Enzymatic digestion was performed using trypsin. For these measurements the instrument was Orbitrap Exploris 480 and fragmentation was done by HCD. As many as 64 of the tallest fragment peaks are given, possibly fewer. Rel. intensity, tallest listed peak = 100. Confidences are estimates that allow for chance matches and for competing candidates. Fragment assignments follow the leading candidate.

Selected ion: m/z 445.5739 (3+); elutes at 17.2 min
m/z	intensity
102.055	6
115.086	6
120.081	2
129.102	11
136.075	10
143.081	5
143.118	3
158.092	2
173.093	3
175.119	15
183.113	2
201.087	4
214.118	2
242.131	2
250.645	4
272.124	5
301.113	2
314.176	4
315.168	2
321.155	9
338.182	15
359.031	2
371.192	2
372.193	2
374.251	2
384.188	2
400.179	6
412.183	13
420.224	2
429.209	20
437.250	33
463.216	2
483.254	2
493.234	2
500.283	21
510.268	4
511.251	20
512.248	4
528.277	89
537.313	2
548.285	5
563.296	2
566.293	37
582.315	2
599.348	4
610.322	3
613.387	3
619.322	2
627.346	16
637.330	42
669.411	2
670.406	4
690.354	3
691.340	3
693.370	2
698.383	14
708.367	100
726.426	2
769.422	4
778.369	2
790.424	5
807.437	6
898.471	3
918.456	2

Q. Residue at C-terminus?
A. Arginine, i.e. R.

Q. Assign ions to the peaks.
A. 175.119 is y1, 338.182 is y2, 437.250 is y3, 566.293 is y4, 637.330 is y5, 708.367 is y6, 807.437 is y7, 315.168 is b3, 429.209 is b4, 528.277 is b5, 627.346 is b6, 314.176 is b6^2, 698.383 is b7, 769.422 is b8, 158.092 is y1-17, 321.155 is y2-17, 420.224 is y3-17, 548.285 is y4-18, 619.322 is y5-18, 690.354 is y6-18, 691.340 is y6-17, 412.183 is b4-17, 510.268 is b5-18, 511.251 is b5-17, 610.322 is b6-17, 500.283 is a5, 599.348 is a6, 115.086 is int(AA-28), 143.081 is int(AA), 173.093 is int(AE-28), 201.087 is int(AE), 214.118 is int(NV), 272.124 is int(AAE), 301.113 is int(GEN), 371.192 is int(VAAE), 400.179 is int(GENV), 463.216 is int(AEVY), 102.055 is Imm-E, 136.075 is Imm-Y

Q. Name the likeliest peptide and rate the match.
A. KGENVVAAEVYR
P(correct): 99%

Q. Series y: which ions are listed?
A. y1, y2, y3, y4, y5, y6 and y7.

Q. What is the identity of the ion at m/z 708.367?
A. Identity of m/z 708.367: y6 - the last 6 residues (AAEVYR), charge 1+.